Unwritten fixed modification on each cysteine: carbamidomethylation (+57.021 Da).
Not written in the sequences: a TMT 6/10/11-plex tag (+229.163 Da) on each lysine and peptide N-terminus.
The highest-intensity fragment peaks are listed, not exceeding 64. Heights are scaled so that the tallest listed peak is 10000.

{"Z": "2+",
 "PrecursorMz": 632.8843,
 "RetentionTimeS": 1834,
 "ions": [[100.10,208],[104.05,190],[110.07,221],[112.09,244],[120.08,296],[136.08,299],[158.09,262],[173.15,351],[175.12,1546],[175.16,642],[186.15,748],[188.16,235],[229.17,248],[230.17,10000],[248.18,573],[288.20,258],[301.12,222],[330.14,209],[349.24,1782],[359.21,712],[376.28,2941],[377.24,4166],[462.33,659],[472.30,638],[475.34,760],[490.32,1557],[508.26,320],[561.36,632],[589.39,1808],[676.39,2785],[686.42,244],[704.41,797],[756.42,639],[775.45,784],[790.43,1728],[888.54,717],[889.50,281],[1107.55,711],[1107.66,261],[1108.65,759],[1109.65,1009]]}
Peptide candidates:
1. FIADNVK	0.99
PTMs: only the fixed ones
Error: -4.1 ppm
Intensity explained: 73%
Bond coverage: 6 of 6
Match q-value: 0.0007
Protein's organism: Danio rerio
Residues whose order the peaks leave open: none
Fragment ions: y1 (376.28), y2 (475.34), y3 (589.39), y4 (704.41), y5 (775.45), y6 (888.54), b1 (377.24), b2 (490.32), b3 (561.36), b4 (676.39), b5 (790.43), b6 (889.50), a1 (349.24), a2 (462.33), internal-ADN (301.12), immonium F (120.08), cleaved tag (230.17)

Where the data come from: Derived from Danio rerio. Cleaved with trypsin. Acquired on Q Exactive.